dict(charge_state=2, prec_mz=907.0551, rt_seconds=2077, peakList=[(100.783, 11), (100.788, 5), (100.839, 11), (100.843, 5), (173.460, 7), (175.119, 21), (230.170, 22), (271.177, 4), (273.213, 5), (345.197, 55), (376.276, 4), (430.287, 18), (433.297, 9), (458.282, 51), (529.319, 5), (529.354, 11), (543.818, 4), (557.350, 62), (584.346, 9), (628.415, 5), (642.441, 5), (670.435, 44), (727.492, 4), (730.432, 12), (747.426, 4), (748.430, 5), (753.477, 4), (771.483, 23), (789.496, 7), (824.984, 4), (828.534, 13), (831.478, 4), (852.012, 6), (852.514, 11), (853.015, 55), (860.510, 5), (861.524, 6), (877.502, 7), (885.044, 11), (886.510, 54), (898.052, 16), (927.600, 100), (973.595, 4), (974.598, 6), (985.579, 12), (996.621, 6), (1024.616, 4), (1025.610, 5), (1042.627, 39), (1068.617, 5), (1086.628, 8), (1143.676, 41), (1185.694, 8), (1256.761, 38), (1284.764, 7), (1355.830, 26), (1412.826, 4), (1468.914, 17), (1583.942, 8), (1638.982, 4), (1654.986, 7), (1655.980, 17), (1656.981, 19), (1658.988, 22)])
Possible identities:
  (tmt)-DIVLTN(deam)VTVVQLLR - 99%
PTMs: a TMT 6/10/11-plex tag on the N-terminus and deamidation on N6; Formula: C79[13C]4H146N19[15N]O24; Precursor mass error: +1.8 ppm; Bond coverage: 12 of 13; From protein: Glyceraldehyde-3-phosphate dehydrogenase, testis-specific (GAPDHS, O14556); Protein positions: 5-18; Order taken from the database: none
Ions assigned:
y1	175.119
y5	628.415
y7	828.534
y8	927.600
y9	1042.627
y10	1143.676
y11	1256.761
y12	1355.830
y13	1468.914
b1	345.197
b2	458.282
b3	557.350
b4	670.435
b5	771.483
b6	886.510
b7	985.579
b8	1086.628
b9	1185.694
b10	1284.764
b11	1412.826
b13	1638.982
y2-NH3	271.177
y9-H2O	1024.616
y9-NH3	1025.610
b5-H2O	753.477
b8-H2O	1068.617
a2	430.287
a4	642.441
precursor-H2O²⁺	898.052
cleaved tag	230.170

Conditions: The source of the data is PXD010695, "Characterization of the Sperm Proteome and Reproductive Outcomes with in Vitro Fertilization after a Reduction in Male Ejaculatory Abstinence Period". The biological source of the sample is Homo sapiens. Conditions of this sample: material: sperm from semen; clinical group: normal. Protein cleavage by trypsin. Peptides were fragmented with HCD and the spectra were recorded on Orbitrap Fusion.